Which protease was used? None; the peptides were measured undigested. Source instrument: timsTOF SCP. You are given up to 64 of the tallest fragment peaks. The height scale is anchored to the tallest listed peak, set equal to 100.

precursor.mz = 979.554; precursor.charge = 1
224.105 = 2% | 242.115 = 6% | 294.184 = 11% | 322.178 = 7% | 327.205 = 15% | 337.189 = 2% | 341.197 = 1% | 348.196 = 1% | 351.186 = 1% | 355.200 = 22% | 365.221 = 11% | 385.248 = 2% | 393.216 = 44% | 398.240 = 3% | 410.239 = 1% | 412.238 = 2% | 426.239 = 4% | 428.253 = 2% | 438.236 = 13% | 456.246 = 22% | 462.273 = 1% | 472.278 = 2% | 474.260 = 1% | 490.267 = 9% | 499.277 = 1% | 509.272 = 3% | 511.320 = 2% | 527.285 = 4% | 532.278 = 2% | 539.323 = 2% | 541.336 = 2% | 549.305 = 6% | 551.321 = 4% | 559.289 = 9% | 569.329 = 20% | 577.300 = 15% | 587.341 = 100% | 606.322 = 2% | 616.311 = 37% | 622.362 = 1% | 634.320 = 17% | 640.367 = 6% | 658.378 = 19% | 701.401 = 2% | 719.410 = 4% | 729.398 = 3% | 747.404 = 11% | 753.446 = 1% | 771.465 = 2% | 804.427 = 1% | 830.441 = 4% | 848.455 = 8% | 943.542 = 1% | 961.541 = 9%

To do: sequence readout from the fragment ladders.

The precursor ion at m/z 979.554 carries charge 1+, so its neutral mass is 978.547 Da.

We read the y series from the C-terminus, starting from water plus a proton (19.018):
y ion 587.341: +568.323 = an unread stretch
y ion 658.378: +71.037 = A
y ion 771.465: +113.087 = L/I
Spacing between the final y ion and MH+: 208.09 = possibly A + H (order not shown)

From a start of one proton (1.007), the b ions read from the N-terminal end:
b ion 322.178: +321.171 = an unread stretch
b ion 393.216: +71.038 = A
b ion 490.267: +97.051 = P
b ion 577.300: +87.033 = S
b ion 634.320: +57.020 = G
b ion 747.404: +113.084 = L/I
b ion 848.455: +101.051 = T
What remains between the final b ion and the whole peptide (MH+, less water)? 113.09 = L/I

So far the sequence reads [gap 208.09]LAPSGLTL, with masses in place of the unread parts. L = Leu or Ile.

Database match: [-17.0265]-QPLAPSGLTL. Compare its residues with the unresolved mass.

208.09: [-17.0265]-QP, 208.085 by calculation
Calculated mass 978.539 Da; observed 978.547 Da.

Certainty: secure
Explained peaks: [(224.105, "PSG-H2O internal"), (242.115, "PSG internal"), (294.184, "a3"), (322.178, "b3"), (355.200, "PSGL internal"), (365.221, "a4"), (385.248, "y4-H2O"), (393.216, "b4"), (456.246, "PSGLT internal"), (462.273, "a5"), (472.278, "y5-H2O"), (490.267, "b5"), (549.305, "a6"), (559.289, "b6-H2O"), (569.329, "y6-H2O"), (577.300, "b6"), (587.341, "y6"), (606.322, "a7"), (616.311, "b7-H2O"), (634.320, "b7"), (640.367, "y7-H2O"), (658.378, "y7"), (719.410, "a8"), (729.398, "b8-H2O"), (747.404, "b8"), (753.446, "y8-H2O"), (771.465, "y8"), (830.441, "b9-H2O"), (848.455, "b9"), (961.541, "precursor-H2O")]